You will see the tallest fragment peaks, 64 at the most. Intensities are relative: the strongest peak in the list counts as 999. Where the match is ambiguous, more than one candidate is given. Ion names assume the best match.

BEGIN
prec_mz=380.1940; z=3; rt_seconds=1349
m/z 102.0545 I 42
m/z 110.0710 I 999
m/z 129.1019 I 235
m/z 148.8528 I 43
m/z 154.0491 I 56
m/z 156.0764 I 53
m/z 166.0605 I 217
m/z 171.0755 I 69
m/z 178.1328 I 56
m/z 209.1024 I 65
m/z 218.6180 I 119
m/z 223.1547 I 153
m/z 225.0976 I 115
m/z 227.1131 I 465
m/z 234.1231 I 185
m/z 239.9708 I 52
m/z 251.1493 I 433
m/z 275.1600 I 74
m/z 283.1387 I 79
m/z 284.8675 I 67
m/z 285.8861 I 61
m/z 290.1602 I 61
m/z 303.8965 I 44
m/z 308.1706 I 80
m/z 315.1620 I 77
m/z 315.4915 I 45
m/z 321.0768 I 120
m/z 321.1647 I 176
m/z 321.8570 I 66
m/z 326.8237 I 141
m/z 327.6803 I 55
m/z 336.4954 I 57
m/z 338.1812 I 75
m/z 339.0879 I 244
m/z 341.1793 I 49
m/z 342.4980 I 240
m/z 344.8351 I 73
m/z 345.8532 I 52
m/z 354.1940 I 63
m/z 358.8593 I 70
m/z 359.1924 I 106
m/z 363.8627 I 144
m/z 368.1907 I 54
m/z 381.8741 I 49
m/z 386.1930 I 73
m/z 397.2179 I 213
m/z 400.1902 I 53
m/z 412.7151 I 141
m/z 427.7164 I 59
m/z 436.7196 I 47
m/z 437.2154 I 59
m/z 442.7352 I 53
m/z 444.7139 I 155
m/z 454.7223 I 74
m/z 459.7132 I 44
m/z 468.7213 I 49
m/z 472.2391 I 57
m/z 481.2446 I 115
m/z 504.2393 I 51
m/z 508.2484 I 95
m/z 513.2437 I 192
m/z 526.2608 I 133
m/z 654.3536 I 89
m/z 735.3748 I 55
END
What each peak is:
- y2, 227.1131
- y4, 397.2179
- y5, 526.2608
- y6, 654.3536
- y6++, 327.6803
- y8++, 444.7139
- y9++, 513.2437
- y9+++, 342.4980
- b2, 251.1493
- b3, 338.1812
- b7++, 400.1902
- y2-H2O, 209.1024
- y5-H2O, 508.2484
- y8-CH4SO++, 412.7151
- y9-CH4SO++, 481.2446
- y9-H2O++, 504.2393
- b7-CH4SO, 735.3748
- a2, 223.1547
- precursor-CH4SO+++, 358.8593
- internal HS, 225.0976
- internal GIH, 308.1706
- internal EGIH, 437.2154
- Imm-E, 102.0545
- Imm-H, 110.0710
Top hit: LHSM(+15.99)KEGIHA, confident
Calculated mass: 1137.5601 Da
Precursor error: +0.1 ppm
Matched intensity: 55%
Cleavages seen: 8 of 9
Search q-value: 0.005
Measured neutral mass: 1137.560 Da
Cleavage: one end was not made by the enzyme

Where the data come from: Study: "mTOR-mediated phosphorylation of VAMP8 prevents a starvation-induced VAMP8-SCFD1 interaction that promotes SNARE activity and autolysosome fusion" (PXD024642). Species of origin: Homo sapiens. Proteolysis was carried out with trypsin. The spectra come from LTQ Orbitrap, and fragmentation was by HCD.